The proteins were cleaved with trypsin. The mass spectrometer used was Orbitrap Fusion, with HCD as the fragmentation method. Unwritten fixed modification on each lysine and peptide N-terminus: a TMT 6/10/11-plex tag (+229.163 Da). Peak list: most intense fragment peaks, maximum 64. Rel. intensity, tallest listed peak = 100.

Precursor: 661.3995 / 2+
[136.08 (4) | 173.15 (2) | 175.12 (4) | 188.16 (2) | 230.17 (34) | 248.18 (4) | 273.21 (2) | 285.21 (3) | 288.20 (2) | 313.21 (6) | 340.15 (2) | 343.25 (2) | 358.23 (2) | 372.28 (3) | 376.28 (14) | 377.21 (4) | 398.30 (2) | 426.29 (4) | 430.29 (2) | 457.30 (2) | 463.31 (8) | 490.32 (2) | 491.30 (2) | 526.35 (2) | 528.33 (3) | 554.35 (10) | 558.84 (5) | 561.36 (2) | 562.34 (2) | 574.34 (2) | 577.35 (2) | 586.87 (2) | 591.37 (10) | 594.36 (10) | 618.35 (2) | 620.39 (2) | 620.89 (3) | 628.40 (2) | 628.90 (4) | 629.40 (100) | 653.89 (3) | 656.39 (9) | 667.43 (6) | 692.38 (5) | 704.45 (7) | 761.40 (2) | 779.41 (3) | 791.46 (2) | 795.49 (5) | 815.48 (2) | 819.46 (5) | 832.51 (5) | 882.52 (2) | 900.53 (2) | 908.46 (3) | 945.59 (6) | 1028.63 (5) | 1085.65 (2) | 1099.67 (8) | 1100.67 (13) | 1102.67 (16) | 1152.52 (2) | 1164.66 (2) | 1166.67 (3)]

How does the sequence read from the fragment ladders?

The precursor ion (m/z 661.3995, charge 2+) has a neutral mass of 1320.784 Da.

Reading the y ions from the C-terminus, with water plus a proton (19.018) as the start:
y1 376.28: +357.26 = K(+229.16)
y2 463.31: +87.03 = S
y3 591.37: +128.06 = Q
y4 704.45: +113.08 = L/I
y5 832.51: +128.06 = Q
y6 945.59: +113.08 = L/I
Step from the final y ion to the whole peptide (MH+): 376.20 = M(+15.99) with the terminal +229.16

b series, N-terminal end first, starting from the mass of a proton (1.007):
b1 377.21: +376.20 = M(+15.99) with the terminal +229.16
b3 618.35: +241.14 = a gap (could be L/I + Q, in either order)

Calculated mass 1320.784 Da; matched peptide M[Oxidation]LQIQSK. Caveat: nothing in these steps tells L from I.

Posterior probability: 0.99
Peak labels: {"376.28": "y1", "463.31": "y2", "591.37": "y3", "704.45": "y4", "832.51": "y5", "945.59": "y6", "377.21": "b1", "618.35": "b3", "574.34": "y3-NH3", "815.48": "y5-NH3", "426.29": "b2-CH4SO", "554.35": "b3-CH4SO", "667.43": "b4-CH4SO", "795.49": "b5-CH4SO", "882.52": "b6-CH4SO", "629.40": "p-CH4SO++", "230.17": "tag ion"}